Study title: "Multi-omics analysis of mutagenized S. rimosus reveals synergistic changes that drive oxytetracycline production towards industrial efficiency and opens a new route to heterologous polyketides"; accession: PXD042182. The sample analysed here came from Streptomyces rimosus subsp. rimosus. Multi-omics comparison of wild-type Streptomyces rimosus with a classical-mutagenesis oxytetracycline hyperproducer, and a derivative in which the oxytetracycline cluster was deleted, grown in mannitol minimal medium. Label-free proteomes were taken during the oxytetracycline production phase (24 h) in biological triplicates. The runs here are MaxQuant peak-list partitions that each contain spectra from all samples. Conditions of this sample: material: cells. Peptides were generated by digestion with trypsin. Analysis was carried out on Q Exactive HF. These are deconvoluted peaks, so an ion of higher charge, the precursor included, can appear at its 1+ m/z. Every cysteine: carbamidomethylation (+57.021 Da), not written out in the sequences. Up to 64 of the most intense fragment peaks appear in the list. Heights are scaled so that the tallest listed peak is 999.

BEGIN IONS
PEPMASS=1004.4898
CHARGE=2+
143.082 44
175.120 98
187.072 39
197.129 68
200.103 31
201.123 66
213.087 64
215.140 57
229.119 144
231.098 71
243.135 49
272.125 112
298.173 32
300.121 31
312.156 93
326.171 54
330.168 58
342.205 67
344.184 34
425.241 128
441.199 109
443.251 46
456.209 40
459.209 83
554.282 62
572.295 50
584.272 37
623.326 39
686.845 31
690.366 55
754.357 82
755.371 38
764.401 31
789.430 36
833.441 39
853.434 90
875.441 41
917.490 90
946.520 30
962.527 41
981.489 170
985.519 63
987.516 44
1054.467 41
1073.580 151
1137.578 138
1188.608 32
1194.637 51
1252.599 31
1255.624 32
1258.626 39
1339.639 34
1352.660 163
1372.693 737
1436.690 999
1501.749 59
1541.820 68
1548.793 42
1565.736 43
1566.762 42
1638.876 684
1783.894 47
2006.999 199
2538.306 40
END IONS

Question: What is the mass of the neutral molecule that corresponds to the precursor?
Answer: M = (m/z − 1.00728) × 2 = 2006.965 Da.

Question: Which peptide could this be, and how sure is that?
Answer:
* LDLTEPSDGVQVMTM(+15.99)VTR (highly likely)
* LDLTEPSDGVQVM(+15.99)TMVTR (less likely)

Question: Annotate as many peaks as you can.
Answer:
- y1+, 175.12
- a2+, 201.12
- b2+, 229.12
- int. DGV, 272.13
- int. PSD, 300.12
- int. DLT-H2O, 312.16
- int. LTE-H2O, 326.17
- int. DLT, 330.17
- b3+, 342.21
- int. LTE, 344.18
- b4-H2O+, 425.24
- b4+, 443.25
- int. PSDGV, 456.21
- int. DLTE, 459.21
- b5-H2O+, 554.28
- b5+, 572.30
- int. PSDGVQ, 584.27
- y5+, 623.33
- y6-CH4SO+, 690.37
- y6+, 754.36
- y7-CH4SO+, 789.43
- y7+, 853.43
- y8-CH4SO+, 917.49
- y8+, 981.49
- y10-CH4SO+, 1073.58
- y10+, 1137.58
- y11-CH4SO+, 1188.61
- y11+, 1252.60
- y12+, 1339.64
- y13-CH4SO+, 1372.69
- y13+, 1436.69
- y14+, 1565.74

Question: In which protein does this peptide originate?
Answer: Polyketide cyclase (SRIMR7_02440, A0ABY3YTB5), residues 194 to 211.